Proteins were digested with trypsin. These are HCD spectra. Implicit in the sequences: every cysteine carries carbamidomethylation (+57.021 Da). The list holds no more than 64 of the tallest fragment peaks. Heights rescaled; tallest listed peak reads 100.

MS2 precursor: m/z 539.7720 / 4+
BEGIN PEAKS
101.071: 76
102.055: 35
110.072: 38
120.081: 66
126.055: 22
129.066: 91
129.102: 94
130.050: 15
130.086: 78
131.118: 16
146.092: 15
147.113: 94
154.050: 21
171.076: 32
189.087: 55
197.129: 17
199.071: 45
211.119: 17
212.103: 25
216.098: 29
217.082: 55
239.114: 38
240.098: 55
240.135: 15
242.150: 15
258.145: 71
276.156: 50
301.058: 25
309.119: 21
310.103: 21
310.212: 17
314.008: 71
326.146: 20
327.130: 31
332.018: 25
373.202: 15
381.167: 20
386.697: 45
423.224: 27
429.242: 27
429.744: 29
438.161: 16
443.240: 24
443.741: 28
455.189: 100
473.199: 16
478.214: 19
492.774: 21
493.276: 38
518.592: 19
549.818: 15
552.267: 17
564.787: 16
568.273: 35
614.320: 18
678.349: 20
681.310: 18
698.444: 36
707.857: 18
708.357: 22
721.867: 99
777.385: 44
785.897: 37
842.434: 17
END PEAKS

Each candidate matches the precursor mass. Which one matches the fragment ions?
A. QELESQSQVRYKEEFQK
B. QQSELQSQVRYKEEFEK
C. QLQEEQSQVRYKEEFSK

B fits best. Matching b and y ions: 1 for A, 12 for B and 2 for C.

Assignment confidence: firm
What each peak is: y1 at 147.11; y2 at 276.16; y3 at 423.22; y4 at 552.27; y5 at 681.31; y8²⁺ at 564.79; y9²⁺ at 614.32; y10²⁺ at 678.35; y11²⁺ at 721.87; y12²⁺ at 785.90; y13²⁺ at 842.43; b4 at 473.20; y1-H2O at 129.10; y1-NH3 at 130.09; y2-H2O at 258.15; y12-NH3²⁺ at 777.39; b2-H2O at 239.11; b2-NH3 at 240.10; b3-H2O at 326.15; b3-NH3 at 327.13; b4-H2O at 455.19; b5-H2O at 568.27; a1 at 101.07; int(SE-CO) at 189.09; int(SE-H2O) at 199.07; int(QS) at 216.10; int(SE) at 217.08; int(LQ) at 242.15; immonium E at 102.06; immonium F at 120.08